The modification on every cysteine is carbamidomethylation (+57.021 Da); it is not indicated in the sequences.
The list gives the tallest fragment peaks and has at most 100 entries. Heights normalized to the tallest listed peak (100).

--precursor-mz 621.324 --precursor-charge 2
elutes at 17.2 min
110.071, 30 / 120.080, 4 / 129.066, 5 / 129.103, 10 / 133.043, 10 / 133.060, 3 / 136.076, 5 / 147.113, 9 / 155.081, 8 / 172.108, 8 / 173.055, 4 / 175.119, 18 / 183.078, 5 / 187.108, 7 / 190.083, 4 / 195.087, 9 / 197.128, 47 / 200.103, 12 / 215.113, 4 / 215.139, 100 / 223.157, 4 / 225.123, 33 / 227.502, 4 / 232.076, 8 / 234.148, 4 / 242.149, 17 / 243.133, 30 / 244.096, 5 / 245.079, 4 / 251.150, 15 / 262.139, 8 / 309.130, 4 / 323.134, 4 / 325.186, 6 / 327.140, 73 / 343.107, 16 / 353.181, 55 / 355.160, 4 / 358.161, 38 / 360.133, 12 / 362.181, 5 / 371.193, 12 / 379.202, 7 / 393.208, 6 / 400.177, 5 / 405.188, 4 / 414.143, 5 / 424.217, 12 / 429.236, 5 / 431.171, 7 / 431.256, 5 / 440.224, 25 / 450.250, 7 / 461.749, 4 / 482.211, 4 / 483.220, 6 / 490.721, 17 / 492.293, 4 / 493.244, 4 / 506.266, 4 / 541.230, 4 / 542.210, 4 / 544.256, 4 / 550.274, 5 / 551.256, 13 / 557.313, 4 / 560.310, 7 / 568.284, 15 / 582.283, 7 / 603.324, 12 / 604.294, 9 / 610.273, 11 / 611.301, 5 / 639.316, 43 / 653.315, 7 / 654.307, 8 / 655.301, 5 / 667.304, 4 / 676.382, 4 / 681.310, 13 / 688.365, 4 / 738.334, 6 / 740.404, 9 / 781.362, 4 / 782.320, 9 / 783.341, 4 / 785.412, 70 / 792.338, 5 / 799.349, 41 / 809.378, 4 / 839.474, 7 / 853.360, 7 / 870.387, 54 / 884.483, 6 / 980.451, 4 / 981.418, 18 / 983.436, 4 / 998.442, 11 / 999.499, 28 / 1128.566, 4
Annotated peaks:
129.103  y1-18
147.113  y1
215.139  a2
225.123  b2-18
243.133  b2
325.186  int. VPQ
355.160  int. PQE
358.161  b3
393.208  y7^2
431.256  y4
483.220  int. PQEQ
560.310  y5
688.365  y6
785.412  y7
884.483  y8
999.499  y9
1128.566  y10
Proposed peptides: {"LEDVPQEQGVK": "99%"}
Modifications: none
Formula: C53H88N14O20
Calculated mass: 1240.6299 Da
Explained intensity: 29%
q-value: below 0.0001
Source protein: Epidermal growth factor receptor kinase substrate 8-like protein 2 (EPS8L2, G5E5T1)
Organism: Bos taurus
Residues the ladder does not order: Q8-V10

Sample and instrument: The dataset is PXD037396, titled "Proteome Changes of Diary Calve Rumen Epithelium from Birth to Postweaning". Source organism: Bos taurus. Recorded for this sample: strain: Holstein; material: rumen epithelium. The proteins had been digested by trypsin. Instrument used: Q Exactive HF. Fragmentation used: HCD.